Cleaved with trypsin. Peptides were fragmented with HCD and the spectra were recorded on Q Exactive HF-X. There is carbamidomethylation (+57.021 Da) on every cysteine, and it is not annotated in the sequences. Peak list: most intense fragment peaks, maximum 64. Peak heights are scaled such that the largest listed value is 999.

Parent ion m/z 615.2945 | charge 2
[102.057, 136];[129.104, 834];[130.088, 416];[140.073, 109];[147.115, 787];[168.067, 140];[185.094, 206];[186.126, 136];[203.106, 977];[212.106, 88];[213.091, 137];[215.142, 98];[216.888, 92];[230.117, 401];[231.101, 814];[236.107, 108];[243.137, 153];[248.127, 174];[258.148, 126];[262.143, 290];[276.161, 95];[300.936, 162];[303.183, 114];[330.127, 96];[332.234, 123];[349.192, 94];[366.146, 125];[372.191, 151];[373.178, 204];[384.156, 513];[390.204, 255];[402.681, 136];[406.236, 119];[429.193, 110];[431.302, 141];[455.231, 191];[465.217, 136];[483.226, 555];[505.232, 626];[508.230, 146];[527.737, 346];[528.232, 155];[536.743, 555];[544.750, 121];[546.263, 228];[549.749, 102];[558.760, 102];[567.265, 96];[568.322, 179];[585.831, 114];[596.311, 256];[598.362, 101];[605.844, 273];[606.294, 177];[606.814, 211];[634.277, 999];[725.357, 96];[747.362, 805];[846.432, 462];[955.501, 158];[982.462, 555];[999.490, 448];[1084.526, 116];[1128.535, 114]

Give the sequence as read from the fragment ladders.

The precursor's neutral mass is 1228.574 Da, given m/z 615.2945 and charge 2+.

In the y series, reading runs from the C-terminus and begins at water plus a proton (19.018):
y1 147.115: +128.097 = K
y2 262.143: +115.028 = D
y3 390.204: +128.061 = Q
y4 505.232: +115.028 = D
y5 634.277: +129.045 = E
y6 747.362: +113.085 = L/I
y7 846.432: +99.070 = V
y8 999.490: +153.058 = H(+15.99)
y9 1128.535: +129.045 = E
Taking the last y ion from MH+ leaves 101.05 = T

Start at 1.007 (a proton) and follow the b series from the N-terminus:
b2 231.101: +230.094 = a gap (could be E + T, or M + V, in either order)
b3 384.156: +153.055 = H(+15.99)
b4 483.226: +99.070 = V
b5 596.311: +113.085 = L/I
b6 725.357: +129.046 = E

TEH[Oxidation]VIEDQDK, calculated mass 1228.557 Da, is the peptide that was matched. The ladders do not distinguish L from I.

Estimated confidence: fairly high, 90%
Fragment ions: y5 634.277 | a2 203.106 | y1-H2O 129.104 | b2 231.101 | y6 747.362 | y1 147.115 | y4 505.232 | b4 483.226 | y8-NH3 982.462 | b3 384.156 | y7 846.432 | y8 999.490 | y1-NH3 130.088 | y2 262.143 | b5 596.311 | y3 390.204 | y3-NH3 373.178 | a4 455.231 | precursor-H2O(2+) 606.294 | IE internal 243.137 | y3-H2O 372.191 | b2-H2O 213.091 | immonium E 102.057 | b4-H2O 465.217 | b3-H2O 366.146 | y9 1128.535 | IE-CO internal 215.142 | b6 725.357